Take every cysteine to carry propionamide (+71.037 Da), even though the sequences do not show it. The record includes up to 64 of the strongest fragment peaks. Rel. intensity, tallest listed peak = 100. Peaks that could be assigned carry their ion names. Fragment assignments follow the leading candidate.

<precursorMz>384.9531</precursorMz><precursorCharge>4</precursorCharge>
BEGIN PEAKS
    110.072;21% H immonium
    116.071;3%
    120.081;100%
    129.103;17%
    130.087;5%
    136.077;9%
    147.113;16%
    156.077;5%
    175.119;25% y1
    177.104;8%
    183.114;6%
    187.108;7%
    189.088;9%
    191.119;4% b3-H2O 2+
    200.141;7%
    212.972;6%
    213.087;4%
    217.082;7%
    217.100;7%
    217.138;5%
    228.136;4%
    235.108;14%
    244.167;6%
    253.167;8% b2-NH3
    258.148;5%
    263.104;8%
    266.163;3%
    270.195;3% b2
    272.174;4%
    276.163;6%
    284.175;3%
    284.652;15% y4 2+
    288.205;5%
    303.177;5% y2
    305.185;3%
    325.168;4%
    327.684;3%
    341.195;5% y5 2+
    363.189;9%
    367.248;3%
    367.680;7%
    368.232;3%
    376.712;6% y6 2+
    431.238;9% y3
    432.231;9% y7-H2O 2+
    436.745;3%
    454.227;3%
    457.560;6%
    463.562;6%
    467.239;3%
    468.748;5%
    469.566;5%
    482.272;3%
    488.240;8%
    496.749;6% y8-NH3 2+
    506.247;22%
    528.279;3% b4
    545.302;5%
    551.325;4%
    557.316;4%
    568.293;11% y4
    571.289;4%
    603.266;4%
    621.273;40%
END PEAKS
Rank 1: LREEQEALHQQR
Conf.: 99%
Close rivals: n/a
Monoisotopic mass: 1535.7805 Da
Bond coverage: 8 of 11
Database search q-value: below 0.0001
Source protein: Golgi integral membrane protein 4 (GOLIM4, E1BAB5)
Organism: Bos taurus
Precursor neutral mass: 1535.783 Da

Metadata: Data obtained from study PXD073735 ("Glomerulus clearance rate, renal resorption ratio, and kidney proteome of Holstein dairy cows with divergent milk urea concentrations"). The sample was obtained from Bos taurus. Experimental condition: strain: German Holstein; material: kidney cortex and medulla; medium: total mixed ration, 15% crude protein. For digestion, trypsin was used. For these measurements the instrument was Q Exactive HF.